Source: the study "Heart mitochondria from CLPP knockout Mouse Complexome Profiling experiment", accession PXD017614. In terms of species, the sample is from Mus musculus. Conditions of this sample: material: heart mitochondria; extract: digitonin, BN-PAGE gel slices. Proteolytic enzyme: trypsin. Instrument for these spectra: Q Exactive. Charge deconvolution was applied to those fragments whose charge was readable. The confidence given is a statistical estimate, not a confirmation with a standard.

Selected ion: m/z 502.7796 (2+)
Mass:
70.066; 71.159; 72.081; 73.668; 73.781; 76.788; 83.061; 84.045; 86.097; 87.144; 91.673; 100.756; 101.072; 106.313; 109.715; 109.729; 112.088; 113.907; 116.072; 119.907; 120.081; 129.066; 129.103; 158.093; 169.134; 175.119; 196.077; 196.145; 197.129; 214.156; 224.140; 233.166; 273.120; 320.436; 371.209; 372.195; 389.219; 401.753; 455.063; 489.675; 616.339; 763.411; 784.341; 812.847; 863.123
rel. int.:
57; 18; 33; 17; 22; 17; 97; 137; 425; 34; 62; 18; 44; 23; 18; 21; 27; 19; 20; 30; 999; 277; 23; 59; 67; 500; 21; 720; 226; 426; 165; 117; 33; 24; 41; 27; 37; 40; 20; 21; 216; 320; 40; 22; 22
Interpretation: QIFLGGVDR (prob. 0.95)
Intensity explained: 62% | Bonds covered: 4 of 8 | Protein match: ADP/ATP translocase 1 (Slc25a4, P48962) | Position in protein: 97-105 | Measured neutral mass: 1003.545 Da
Assignments:
72.081 Imm-V
84.045 Imm-Q-17
86.097 Imm-L/I
101.072 a_1
112.088 Imm-R-17
120.081 Imm-F
158.093 y_1-17
175.119 y_1
214.156 a_2
224.140 b_2-18
273.120 y_2-17
371.209 b_3-18
372.195 b_3-17
389.219 b_3
616.339 b_6
763.411 y_7